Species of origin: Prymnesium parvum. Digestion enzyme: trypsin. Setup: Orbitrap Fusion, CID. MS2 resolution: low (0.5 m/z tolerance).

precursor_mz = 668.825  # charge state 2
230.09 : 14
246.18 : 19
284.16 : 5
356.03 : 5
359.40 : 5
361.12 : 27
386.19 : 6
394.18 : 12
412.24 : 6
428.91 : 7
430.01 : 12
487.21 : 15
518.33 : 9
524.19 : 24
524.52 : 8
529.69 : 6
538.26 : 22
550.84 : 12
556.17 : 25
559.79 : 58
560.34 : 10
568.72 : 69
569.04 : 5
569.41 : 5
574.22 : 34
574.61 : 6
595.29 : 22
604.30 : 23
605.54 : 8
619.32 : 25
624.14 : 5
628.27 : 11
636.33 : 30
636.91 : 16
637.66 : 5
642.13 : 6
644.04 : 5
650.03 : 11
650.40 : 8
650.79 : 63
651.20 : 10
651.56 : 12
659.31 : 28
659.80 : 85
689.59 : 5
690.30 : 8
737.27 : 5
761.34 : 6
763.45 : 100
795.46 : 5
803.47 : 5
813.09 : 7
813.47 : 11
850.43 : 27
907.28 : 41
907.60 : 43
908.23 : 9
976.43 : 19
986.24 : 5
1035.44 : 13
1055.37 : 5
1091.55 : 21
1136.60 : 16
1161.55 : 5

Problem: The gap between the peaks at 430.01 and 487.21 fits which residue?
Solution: Gap of 57.20 observed, consistent with residue mass 57.02 for glycine (G).

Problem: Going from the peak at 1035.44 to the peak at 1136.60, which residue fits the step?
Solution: The distance between the peaks is 101.16, which fits the residue mass of threonine (T), 101.05.

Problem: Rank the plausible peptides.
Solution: VTTQGSPAAYDAR
Confidence in the match: 0.99
Could also be: n/a

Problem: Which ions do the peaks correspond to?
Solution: 246.18 is y2+ +AR | 361.12 is y3+ +D | 524.19 is y4+ +Y | 595.29 is y5+ +A | 763.45 is y7+ +PA | 850.43 is y8+ +S | 907.60 is y9+ +G | 1035.44 is y10+ +Q | 518.33 is y10++ | 1136.60 is y11+ +T | 568.72 is y11++ | 619.32 is y12++ +T | 430.01 is b4+ | 487.21 is b5+ +G | 574.22 is b6+ +S | 813.47 is b9+ +PAA | 976.43 is b10+ +Y | 1091.55 is b11+ +D | 559.79 is y11-H2O++ | 284.16 is b3-H2O+ | 412.24 is b4-H2O+ | 556.17 is b6-H2O+ | 795.46 is b9-H2O+ | 659.80 is precursor-H2O++

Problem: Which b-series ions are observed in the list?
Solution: b4, b5, b6, b9, b10 and b11.

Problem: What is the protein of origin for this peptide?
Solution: PDZ domain-containing protein (AB1Y20_000317, A0AB34K522), residues 159 to 171.

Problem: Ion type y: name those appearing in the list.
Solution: y2, y3, y4, y5, y7, y8, y9, y10, y11 and y12.